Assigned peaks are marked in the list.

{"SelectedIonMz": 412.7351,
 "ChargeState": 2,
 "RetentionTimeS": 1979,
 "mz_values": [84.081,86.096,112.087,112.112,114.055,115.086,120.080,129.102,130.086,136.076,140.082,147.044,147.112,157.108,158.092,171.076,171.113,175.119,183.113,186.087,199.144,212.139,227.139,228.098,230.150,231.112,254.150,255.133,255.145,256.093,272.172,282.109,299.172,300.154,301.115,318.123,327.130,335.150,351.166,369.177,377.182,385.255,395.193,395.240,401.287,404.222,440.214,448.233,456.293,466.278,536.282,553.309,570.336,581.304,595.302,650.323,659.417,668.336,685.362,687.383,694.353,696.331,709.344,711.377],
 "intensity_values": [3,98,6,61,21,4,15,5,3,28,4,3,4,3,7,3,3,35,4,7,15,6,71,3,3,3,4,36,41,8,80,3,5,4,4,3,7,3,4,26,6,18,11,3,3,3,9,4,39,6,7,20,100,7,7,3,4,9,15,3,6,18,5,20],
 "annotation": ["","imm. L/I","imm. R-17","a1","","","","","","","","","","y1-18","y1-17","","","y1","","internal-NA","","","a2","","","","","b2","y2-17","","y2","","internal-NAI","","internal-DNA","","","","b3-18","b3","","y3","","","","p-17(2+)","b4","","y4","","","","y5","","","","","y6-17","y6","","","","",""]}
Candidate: (+26)-LDNAIPR
Confidence in the match: 0.90
Other contenders: none close
Modifications: an acetaldehyde adduct on the N-terminus
Calculated monoisotopic mass: 823.4552 Da
Mass error: +0.5 ppm
Bond coverage: 6 of 6
Neutral mass: 823.456 Da

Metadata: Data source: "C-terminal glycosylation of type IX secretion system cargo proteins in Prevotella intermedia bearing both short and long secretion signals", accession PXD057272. The biological material was derived from Prevotella intermedia ATCC 25611 = DSM 20706. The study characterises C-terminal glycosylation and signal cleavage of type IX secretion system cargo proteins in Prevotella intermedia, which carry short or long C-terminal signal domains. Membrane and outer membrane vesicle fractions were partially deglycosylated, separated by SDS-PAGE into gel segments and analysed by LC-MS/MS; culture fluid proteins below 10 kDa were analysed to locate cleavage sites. Sample conditions: strain: ATCC 25611; medium: brain-heart infusion and tryptic soy broth with hemin, vitamin K and cysteine; time: 24 h growth. Proteolytic enzyme: trypsin. Acquired on Orbitrap Fusion Lumos.